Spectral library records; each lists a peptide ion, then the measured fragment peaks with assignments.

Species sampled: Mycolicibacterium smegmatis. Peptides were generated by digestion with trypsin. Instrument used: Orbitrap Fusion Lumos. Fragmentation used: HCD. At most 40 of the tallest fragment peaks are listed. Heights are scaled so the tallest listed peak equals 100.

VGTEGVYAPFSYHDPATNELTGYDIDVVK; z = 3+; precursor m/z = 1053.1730
178.21 48
213.09 18 DP internal
240.13 24 b(3)-H2O
246.18 24 y(2)
258.14 17 b(3)
270.11 28
345.14 19 TNE internal
345.25 24 y(3)
359.19 16 a(4)
369.18 40 b(4)-H2O
387.19 17 b(4)
398.20 17
416.21 28 a(5)
426.20 64 b(5)-H2O
444.21 28 b(5)
460.27 18 y(4)
497.27 21
515.28 18
525.26 75 b(6)-H2O
573.36 26 y(5)
589.26 17
660.29 17
688.33 17 b(7)-H2O
688.39 26 y(6)
747.31 61 PFSYHD internal
759.36 26 b(8)-H2O
818.34 25
818.42 16
851.45 16 y(7)
908.47 46 y(8)
981.41 31
1009.51 54 y(9)
1069.50 19
1182.55 19 y(21)-NH3^2+
1191.06 100 y(21)^2+
1226.58 37 y(22)^2+
1308.11 58 y(23)^2+
1386.16 18 y(25)^2+
1634.82 63 y(15)
1749.84 18 y(16)
How sure: 99%

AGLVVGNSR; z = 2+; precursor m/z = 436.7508
129.10 17
157.13 15
159.11 11
175.12 9 y(1)
185.13 12
185.16 12 LV-CO internal
213.16 5 LV internal
228.13 5
242.15 47 b(3)
253.09 4
296.20 5
313.22 17 a(4)
341.22 11 b(4)
379.73 5
391.67 3
398.68 7
399.67 4
407.18 6
407.68 12
419.68 5
428.19 6
433.21 62 y(4)
515.26 4 y(5)-NH3
532.28 100 y(5)
573.30 26
586.32 3
631.35 38 y(6)
634.24 2
687.41 8
744.43 2 y(7)
758.45 4
How sure: 99%